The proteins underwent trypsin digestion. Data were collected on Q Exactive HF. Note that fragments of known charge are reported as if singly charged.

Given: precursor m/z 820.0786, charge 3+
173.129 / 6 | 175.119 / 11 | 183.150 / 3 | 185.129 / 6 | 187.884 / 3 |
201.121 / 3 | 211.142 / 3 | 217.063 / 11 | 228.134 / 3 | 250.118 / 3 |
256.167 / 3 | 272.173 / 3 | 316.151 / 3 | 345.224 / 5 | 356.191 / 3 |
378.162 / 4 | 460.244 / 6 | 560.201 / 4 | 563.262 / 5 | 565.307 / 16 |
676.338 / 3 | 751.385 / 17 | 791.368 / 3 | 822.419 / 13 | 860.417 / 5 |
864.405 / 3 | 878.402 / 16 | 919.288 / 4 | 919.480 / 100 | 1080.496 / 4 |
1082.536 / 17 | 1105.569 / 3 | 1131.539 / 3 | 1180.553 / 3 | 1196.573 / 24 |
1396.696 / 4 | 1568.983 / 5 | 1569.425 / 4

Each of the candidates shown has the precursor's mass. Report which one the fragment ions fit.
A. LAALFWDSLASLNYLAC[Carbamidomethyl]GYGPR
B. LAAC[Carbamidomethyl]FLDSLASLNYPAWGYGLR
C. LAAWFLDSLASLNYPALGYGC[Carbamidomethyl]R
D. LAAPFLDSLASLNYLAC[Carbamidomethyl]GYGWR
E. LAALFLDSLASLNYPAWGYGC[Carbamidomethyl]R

B; LAAC[Carbamidomethyl]FLDSLASLNYPAWGYGLR. A count of matched b and y ions gives 4 for A, 16 for B, 3 for C, 4 for D and 3 for E.

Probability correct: 99%
Fragment annotation:
* 173.129 = int. SL-28
* 175.119 = y1
* 185.129 = b2
* 201.121 = int. SL
* 228.134 = int. LN
* 256.167 = b3
* 316.151 = int. LDS
* 345.224 = y3
* 460.244 = y8^2
* 563.262 = b5
* 565.307 = y5
* 676.338 = b6
* 751.385 = y6
* 791.368 = b7
* 822.419 = y7
* 878.402 = b8
* 919.480 = y8
* 1082.536 = y9
* 1131.539 = b11-18
* 1196.573 = y10
* 1396.696 = y12